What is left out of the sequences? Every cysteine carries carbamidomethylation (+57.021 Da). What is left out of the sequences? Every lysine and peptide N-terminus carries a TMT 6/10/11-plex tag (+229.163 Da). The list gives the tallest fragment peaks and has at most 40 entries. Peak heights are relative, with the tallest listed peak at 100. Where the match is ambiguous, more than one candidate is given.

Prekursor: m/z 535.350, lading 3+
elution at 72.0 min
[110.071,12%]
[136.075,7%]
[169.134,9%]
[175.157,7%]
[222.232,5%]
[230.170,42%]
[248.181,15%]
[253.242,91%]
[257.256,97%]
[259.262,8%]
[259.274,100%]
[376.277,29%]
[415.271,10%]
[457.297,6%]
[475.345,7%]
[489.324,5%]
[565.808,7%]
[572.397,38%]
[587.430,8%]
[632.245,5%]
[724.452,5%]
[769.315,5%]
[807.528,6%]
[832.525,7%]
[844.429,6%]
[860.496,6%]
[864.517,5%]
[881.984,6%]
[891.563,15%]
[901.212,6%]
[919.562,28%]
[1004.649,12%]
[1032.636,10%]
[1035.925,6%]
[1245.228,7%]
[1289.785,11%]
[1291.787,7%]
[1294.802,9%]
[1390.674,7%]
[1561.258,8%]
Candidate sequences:
* KSTGSLPVK, 99%
Modified residues: only the fixed ones | Chemical formula: C64[13C]12H133N14[15N]3O19 | Calculated mass: 1603.0277 Da | Explained intensity: 30% | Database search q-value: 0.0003 | Source protein: PWWP domain-containing protein (MGAL_10B084722, A0A8B6FRZ9) | Location: 173-181 | Observed mass: 1603.028 Da | Order not shown by the fragments: S2-T3
Ions assigned: whole tag at 230.170, y1 at 376.277, y6^2 at 415.271, y2 at 475.345, y3 at 572.397, b1 at 587.430, b4 at 832.525, a5 at 891.563, b5 at 919.562, a6 at 1004.649, b6 at 1032.636

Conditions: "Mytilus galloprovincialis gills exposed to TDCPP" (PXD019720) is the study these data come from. Organism(s): Mytilus galloprovincialis. Experimental condition: run type: fraction series; material: gills; mixed conditions: control, solvent control (acetone) and TDCPP 10 µg/L at 7 and 28 days; extract: high pH reversed-phase peptide fraction; fraction: fraction 8. Protein cleavage by trypsin. Acquisition instrument: LTQ Orbitrap Elite.